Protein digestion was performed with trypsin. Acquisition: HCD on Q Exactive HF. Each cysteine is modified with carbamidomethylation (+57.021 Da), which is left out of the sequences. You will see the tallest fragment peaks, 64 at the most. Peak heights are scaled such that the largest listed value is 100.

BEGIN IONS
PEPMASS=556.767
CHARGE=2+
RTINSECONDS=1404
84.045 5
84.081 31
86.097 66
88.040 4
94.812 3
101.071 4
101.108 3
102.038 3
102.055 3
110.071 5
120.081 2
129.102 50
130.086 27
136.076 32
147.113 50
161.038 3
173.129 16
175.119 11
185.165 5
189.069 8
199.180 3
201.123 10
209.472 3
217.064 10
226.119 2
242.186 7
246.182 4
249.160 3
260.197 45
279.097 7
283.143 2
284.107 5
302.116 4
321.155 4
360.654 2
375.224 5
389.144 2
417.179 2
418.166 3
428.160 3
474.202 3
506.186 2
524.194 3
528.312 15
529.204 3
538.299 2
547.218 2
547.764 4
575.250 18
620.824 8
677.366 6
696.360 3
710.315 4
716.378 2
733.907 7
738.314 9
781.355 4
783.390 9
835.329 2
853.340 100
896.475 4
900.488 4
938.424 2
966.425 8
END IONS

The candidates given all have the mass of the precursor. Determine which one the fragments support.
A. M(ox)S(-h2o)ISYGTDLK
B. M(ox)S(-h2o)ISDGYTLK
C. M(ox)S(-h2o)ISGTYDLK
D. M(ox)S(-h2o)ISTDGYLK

Candidate C, M(ox)S(-h2o)ISGTYDLK.

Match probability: 90%
Peak labels: 84.081 is imm K-17 | 86.097 is imm L/I | 88.040 is imm D | 101.108 is imm K | 129.102 is y1-18 | 130.086 is y1-17 | 136.076 is imm Y | 147.113 is y1 | 173.129 is int IS-28 | 189.069 is a2 | 201.123 is int IS | 217.064 is b2 | 242.186 is y2-18 | 260.197 is y2 | 279.097 is int YD | 375.224 is y3 | 417.179 is b4 | 474.202 is b5 | 547.764 is prec-18^2 | 575.250 is b6 | 696.360 is y6 | 710.315 is a7 | 738.314 is b7 | 783.390 is y7 | 835.329 is b8-18 | 853.340 is b8 | 896.475 is y8 | 938.424 is a9 | 966.425 is b9